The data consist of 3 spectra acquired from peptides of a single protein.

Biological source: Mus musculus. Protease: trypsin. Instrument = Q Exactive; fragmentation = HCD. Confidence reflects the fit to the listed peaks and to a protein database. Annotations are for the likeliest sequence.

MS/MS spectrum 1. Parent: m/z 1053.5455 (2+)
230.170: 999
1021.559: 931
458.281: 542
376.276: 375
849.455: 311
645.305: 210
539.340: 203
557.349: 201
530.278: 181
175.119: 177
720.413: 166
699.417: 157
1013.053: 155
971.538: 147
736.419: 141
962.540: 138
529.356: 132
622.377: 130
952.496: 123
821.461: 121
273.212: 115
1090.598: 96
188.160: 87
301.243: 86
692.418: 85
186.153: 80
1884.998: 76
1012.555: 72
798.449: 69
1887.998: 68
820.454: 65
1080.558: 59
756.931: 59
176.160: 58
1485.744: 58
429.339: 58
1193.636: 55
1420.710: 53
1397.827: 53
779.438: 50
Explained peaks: 376.276 is y1 +K[TMT6plex], 539.340 is y2 +Y, 458.281 is b1 +[TMT6plex]-K[Succinyl], 557.349 is b2 +V, 720.413 is b3 +Y, 849.455 is b4 +E, 962.540 is b5 +L, 1090.598 is b6 +Q, 1420.710 is b9 +SEN, 622.377 is y3-CH4SO, 736.419 is y4-CH4SO, 952.496 is y6-CH4SO, 1080.558 is y7-CH4SO, 1193.636 is y8-CH4SO, 1485.744 is y10-CH4SO, 529.356 is a2, 692.418 is a3, 821.461 is a4, 230.170 is whole tag
Best hit: [TMT6plex]-K[Succinyl]VYELQSENM[Oxidation]YK[TMT6plex] (prob. 90%)

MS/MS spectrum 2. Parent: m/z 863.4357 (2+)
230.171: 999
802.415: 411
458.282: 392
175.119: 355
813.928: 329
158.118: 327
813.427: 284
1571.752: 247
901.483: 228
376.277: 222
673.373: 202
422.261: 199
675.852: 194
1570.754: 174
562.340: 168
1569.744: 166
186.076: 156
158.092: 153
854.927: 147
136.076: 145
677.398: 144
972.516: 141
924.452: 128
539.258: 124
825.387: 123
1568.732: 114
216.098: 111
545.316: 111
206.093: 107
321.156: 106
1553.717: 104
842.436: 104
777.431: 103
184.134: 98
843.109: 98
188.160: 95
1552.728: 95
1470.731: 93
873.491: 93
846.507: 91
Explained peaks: 175.119 is y1 +R, 539.258 is y4 +SNY, 825.387 is y7 +ATN, 924.452 is y8 +V, 458.282 is b1 +[TMT6plex]-K[Succinyl], 545.316 is b2 +S, 673.373 is b3 +Q, 802.415 is b4 +E, 901.483 is b5 +V, 972.516 is b6 +A, 158.092 is y1-NH3, 321.156 is y2-NH3, 873.491 is a5, 854.927 is precursor-NH3(2+), 136.076 is imm. Y, 230.171 is whole tag
Best hit: [TMT6plex]-K[Succinyl]SQEVATNSNYR (prob. 90%)

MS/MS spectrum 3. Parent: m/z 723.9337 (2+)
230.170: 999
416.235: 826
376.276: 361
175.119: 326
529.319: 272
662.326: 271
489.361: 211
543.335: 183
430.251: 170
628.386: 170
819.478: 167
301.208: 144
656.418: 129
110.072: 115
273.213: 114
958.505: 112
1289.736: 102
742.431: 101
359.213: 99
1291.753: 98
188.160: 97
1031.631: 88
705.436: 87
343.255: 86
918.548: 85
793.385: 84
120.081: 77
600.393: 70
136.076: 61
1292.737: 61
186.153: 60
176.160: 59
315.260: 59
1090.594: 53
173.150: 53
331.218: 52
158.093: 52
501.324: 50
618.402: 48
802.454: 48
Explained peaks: 376.276 is y1 +K[TMT6plex], 489.361 is y2 +L, 618.402 is y3 +E, 705.436 is y4 +S, 819.478 is y5 +N, 918.548 is y6 +V, 1031.631 is y7 +L, 301.208 is b1 +[TMT6plex]-A, 416.235 is b2 +D, 529.319 is b3 +L, 628.386 is b4 +V, 742.431 is b5 +N, 958.505 is b7 +SE, 600.393 is y3-H2O, 802.454 is y5-NH3, 273.213 is a1, 501.324 is a3, 230.170 is whole tag
Best hit: [TMT6plex]-ADLVNSELK[TMT6plex] (prob. 99%)

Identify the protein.
Nebulin (Neb, A0A571BF58).